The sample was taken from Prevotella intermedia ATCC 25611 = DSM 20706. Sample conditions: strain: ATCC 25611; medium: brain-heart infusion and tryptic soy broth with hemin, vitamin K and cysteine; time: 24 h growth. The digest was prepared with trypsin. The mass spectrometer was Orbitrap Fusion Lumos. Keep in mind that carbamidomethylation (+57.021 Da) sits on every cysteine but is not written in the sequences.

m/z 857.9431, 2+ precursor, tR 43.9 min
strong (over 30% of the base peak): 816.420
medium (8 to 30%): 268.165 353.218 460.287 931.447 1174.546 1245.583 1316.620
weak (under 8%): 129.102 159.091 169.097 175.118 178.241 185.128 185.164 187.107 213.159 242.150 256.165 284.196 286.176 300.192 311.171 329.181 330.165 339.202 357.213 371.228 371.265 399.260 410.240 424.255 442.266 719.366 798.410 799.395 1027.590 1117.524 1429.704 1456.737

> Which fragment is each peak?
y1 175.118, y4 460.287, y7 719.366, y8 816.420, y9 931.447, y10 1117.524, y11 1174.546, y12 1245.583, y13 1316.620, y14 1429.704, b2 187.107, b3 286.176, b4 399.260, y8-H2O 798.410, y8-NH3 799.395, b2-H2O 169.097, b3-H2O 268.165, a4 371.265, int(IA) 185.128, int(VI-CO) 185.164, int(VI) 213.159, int(IAA) 256.165, int(VIA) 284.196, int(SVI) 300.192, int(SVIA) 371.228, imm(W) 159.091

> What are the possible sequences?
VSVIAAGWDPGSDSVVR, 99%

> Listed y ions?
y1, y4, y7, y8, y9, y10, y11, y12, y13 and y14.

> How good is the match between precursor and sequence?
m/z (calc) = 857.9416; error = +1.8 ppm.

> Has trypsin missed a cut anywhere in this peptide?
None.

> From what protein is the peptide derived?
Meso-diaminopimelate D-dehydrogenase (CLI71_10825, A0A0S3UJ72), residues 114 to 130 (not unique: other genes encoding it, 6).